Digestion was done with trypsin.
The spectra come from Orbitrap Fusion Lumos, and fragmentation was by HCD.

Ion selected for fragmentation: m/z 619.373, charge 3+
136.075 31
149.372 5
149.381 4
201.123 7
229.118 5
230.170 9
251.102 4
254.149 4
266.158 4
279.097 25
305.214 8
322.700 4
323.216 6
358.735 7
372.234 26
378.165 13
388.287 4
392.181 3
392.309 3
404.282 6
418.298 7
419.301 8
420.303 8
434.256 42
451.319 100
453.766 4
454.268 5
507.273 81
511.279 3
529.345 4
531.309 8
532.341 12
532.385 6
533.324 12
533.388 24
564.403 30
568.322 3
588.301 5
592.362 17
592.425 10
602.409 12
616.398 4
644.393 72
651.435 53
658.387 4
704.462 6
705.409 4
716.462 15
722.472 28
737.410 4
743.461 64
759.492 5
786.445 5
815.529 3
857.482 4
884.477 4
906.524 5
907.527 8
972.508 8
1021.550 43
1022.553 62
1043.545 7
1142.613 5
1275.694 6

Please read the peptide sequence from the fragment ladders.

Charge 3+ and m/z 619.373 put the neutral mass of the precursor at 1855.097 Da.

In the y series, reading runs from the C-terminus and begins at water plus a proton (19.018):
y1 451.319: +432.301 = K(+304.21)
y2 564.403: +113.084 = L/I
y3 651.435: +87.032 = S
y4 722.472: +71.037 = A
Gap between the last y ion and the whole peptide (MH+): 1133.63 = an unresolved gap

b series, N-terminal residue first, counted from a proton (1.007):
b1 434.256: +433.249 = E with the terminal +304.21
b2 531.309: +97.053 = P
b3 644.393: +113.084 = L/I
b4 743.461: +99.068 = V
b5 906.524: +163.063 = Y
b6 1021.550: +115.026 = D

Given the precursor mass, the b ion at 1021.550 and the y ion at 722.472 break bonds that are 113.09 apart: L/I

[+304.2071]-EPLVYDLASLK[+304.2071] matches; calculated mass 1855.095 Da. Telling L from I takes more than these masses.

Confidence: confident, 99%
Fragment assignments:
Imm-Y 136.075
int. SL 201.123
int. DL 229.118
int. YD-28 251.102
int. YD 279.097
tag ion 305.214
int. VYD 378.165
int. YDL 392.181
b1 434.256
y1 451.319
b2 531.309
y2 564.403
int. PLVYD 588.301
a3 616.398
b3 644.393
y3 651.435
y4-18 704.462
y4 722.472
b4 743.461
b5 906.524
b6 1021.550